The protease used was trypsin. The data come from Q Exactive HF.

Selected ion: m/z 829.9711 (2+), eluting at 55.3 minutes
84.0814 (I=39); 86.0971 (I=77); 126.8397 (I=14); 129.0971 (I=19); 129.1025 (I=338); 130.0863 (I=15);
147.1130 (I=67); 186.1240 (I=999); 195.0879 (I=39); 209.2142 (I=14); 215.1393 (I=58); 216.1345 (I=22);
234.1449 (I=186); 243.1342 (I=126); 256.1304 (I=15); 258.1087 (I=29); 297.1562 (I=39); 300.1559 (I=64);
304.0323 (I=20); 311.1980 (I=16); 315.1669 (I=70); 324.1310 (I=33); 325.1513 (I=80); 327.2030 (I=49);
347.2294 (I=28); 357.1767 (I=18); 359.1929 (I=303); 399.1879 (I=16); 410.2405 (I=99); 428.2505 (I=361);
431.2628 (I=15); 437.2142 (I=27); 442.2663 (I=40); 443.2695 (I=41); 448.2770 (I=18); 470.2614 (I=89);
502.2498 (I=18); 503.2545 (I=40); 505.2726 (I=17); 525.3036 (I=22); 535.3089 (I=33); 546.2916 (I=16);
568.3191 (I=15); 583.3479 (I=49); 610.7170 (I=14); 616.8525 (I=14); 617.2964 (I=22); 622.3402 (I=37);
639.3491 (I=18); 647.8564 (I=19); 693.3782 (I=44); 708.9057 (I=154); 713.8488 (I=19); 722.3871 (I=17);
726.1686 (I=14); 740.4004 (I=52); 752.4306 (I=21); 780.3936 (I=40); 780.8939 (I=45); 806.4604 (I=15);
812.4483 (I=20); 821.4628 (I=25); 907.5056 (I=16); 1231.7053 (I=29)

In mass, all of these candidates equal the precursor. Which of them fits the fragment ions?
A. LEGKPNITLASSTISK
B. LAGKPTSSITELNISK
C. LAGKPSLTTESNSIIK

(A)

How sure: high
Peak identities:
mz,ion
84.0814,immonium K-NH3
86.0971,immonium L/I
129.1025,y1-H2O
130.0863,y1-NH3
147.1130,y1
215.1393,a2
216.1345,y2-H2O
234.1449,y2
243.1342,b2
297.1562,int(EGK-H2O)
300.1559,b3
315.1669,int(EGK)
347.2294,y3
359.1929,int(LASS)
410.2405,b4-H2O
428.2505,b4
442.2663,int(NITL)
448.2770,y4
525.3036,b5
535.3089,y5
622.3402,y6
639.3491,b6
647.8564,b13-H2O^2
693.3782,y7
708.9057,y14^2
752.4306,b7
806.4604,y8
821.4628,parent-NH3^2
907.5056,y9